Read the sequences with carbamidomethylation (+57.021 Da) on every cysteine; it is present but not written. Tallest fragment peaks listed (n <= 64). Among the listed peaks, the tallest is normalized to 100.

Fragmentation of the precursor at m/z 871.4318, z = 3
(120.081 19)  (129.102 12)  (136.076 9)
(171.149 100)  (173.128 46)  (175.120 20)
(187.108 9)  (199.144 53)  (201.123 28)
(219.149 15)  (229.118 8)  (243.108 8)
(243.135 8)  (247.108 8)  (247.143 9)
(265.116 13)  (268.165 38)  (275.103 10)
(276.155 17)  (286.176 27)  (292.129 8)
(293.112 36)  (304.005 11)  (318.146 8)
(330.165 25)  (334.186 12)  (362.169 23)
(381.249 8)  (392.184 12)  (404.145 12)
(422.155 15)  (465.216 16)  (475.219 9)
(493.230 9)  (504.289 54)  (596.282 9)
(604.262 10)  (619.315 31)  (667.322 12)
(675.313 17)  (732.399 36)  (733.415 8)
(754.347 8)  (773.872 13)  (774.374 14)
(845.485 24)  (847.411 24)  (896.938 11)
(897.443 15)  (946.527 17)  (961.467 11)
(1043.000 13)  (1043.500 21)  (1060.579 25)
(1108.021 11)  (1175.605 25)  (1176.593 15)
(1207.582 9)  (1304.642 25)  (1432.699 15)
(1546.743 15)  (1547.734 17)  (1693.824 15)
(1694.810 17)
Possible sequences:
  VVSIEYEVFNQEDNTLLDSNKR: 99%
Mods: none
Formula: C113H178N30O41
Bond coverage: 17 of 21
Species: Helicobacter cinaedi
Precursor neutral mass: 2611.274 Da
Stretches of unproven order: I4-E5, S19-K21
Labelled peaks: 120.08 = immonium F, 136.08 = immonium Y, 171.15 = a2, 173.13 = internal SI-CO, 175.12 = y1, 187.11 = internal VS, 199.14 = b2, 201.12 = internal SI, 219.15 = internal VF-CO, 229.12 = internal EV, 243.11 = internal NQ, 243.14 = internal IE, 247.14 = internal VF, 265.12 = internal EY-CO, 268.17 = b3-H2O, 275.10 = internal EY-H2O, 286.18 = b3, 293.11 = internal EY, 330.17 = internal SIE, 381.25 = b4-H2O, 392.18 = internal YEV, 404.15 = internal EYE-H2O, 422.16 = internal EYE, 493.23 = internal SIEY, 504.29 = y4, 619.32 = y5, 732.40 = y6, 773.87 = y13++, 774.37 = y13++ 13C, 845.49 = y7, 847.41 = y14++, 896.94 = y15++, 897.44 = y15++ 13C, 946.53 = y8, 961.47 = y16++, 1043.00 = y17++, 1043.50 = y17++ 13C, 1060.58 = y9, 1175.61 = y10, 1207.58 = y20++, 1304.64 = y11, 1432.70 = y12, 1546.74 = y13, 1547.73 = y13 13C, 1693.82 = y14

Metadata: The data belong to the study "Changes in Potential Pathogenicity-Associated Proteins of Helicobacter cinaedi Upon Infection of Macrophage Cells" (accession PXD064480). Material from Helicobacter cinaedi CCUG 18818 = ATCC BAA-847 was analysed. The sample: strain: ATCC BAA-847. Cleaved with trypsin. The measurements were made on Q Exactive HF.